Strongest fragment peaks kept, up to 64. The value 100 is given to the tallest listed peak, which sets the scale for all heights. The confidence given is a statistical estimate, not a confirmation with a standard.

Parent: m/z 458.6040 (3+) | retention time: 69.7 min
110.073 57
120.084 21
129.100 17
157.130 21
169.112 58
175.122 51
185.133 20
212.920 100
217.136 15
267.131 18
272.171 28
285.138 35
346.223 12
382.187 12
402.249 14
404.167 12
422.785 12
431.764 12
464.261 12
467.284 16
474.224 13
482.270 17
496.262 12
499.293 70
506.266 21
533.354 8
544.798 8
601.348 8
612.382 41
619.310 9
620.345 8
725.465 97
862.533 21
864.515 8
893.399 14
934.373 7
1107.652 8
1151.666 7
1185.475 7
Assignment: APVPFHLLPQVR (confidence 99%)
Mods: none
Formula: C66H104N18O14
Monoisotopic mass: 1372.7979 Da
Precursor error: -5.6 ppm
Share of listed intensity explained: 44%
Cleavages seen: 6 of 11
Precursor neutral mass: 1372.790 Da
Stretches of unproven order: A1-F5, Q10-V11
Ions assigned: 175.12 (y1), 402.25 (y3), 499.29 (y4), 612.38 (y5), 725.47 (y6), 862.53 (y7), 431.76 (y7++), 482.27 (y4-NH3), 382.19 (PFH internal), 110.07 (H immonium), 120.08 (F immonium)

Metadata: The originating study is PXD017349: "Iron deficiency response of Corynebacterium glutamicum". The material is from Corynebacterium glutamicum ATCC 13032. Digestion enzyme: trypsin. What were the spectra measured on? TripleTOF 6600.